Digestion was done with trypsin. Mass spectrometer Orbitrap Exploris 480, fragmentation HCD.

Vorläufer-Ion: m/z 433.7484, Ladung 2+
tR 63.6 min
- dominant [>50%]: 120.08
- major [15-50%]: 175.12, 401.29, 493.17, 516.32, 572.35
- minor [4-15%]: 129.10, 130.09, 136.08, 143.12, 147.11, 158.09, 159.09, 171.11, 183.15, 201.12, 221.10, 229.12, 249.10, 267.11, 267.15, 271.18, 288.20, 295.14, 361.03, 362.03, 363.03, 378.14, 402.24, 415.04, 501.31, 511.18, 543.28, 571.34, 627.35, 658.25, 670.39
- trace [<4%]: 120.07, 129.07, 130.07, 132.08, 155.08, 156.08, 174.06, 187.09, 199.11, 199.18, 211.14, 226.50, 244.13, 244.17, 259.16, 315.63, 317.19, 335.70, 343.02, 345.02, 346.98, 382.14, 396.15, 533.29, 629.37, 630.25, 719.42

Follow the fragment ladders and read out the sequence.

The precursor m/z of 433.7484 at charge 2+ translates to a neutral mass of 865.482 Da.

y ions read from the C-terminal end; the starting point is water plus a proton (19.018):
y1 175.12: +156.10 = R
y ion 402.24: +227.12 = a gap consistent with A + R, or L/I + N, or Q + V
y ion 501.31: +99.07 = V
y ion 572.35: +71.04 = A
y ion 719.42: +147.07 = F
From the last y ion up to MH+: 147.07 = F

These singly charged ions give only part of the sequence: FFAV[gap 227.12]R.

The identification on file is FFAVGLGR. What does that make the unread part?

Gap 227.12 -> GLG (227.127)
Total: 865.481 Da calculated, 865.482 Da from the precursor.

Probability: 98%
Labelled peaks:
imm(F)	120.08
y1	175.12
y6	572.35
a2	267.15
y1-NH3	158.09
y4	402.24
y5	501.31
b2	295.14
y7	719.42